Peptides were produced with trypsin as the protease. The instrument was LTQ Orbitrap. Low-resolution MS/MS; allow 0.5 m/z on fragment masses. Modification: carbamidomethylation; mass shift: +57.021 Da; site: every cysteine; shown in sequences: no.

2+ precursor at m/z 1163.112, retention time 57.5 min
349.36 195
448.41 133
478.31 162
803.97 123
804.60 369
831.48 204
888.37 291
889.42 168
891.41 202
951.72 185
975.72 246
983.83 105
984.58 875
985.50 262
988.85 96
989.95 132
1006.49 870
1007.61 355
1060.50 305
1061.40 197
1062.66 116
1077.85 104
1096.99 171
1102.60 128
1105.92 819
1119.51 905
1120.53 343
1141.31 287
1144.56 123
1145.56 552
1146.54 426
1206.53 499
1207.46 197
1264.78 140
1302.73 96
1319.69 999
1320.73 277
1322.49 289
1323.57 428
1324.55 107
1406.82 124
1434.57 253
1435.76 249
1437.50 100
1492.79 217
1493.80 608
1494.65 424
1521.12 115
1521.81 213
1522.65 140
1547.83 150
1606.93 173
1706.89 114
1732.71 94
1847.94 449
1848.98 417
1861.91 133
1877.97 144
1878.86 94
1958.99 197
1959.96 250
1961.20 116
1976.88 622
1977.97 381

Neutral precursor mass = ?
2324.209 Da; that is (m/z − 1.00728) times 2.

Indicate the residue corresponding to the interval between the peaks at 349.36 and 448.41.
A gap of 99.05 fits valine (V), residue mass 99.07.

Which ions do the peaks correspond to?
349.36 y3 | 448.41 y4 | 804.60 y7 | 1319.69 y12 | 1434.57 y13 | 1547.83 y14 | 1847.94 y17 | 1105.92 y20^2 | 478.31 b4 | 891.41 b8 | 1406.82 b13 | 1521.81 b14 | 1877.97 b17 | 1976.88 b18 | 1958.99 b18-18 | 1006.49 y9 or b9 | 1102.60 y10-17 or b10-17 | 1119.51 y10 or b10 | 1206.53 y11 or b11 | 1302.73 y12-17 or b12-17 | 1320.73 y12+i | 1435.76 y13+i | 1522.65 b14+i | 1848.98 y17+i | 1878.86 b17+i | 1977.97 b18+i

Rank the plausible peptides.
DK(+6.02)LDGNELDLSLSDLNEVPVK(+6.02) (99%)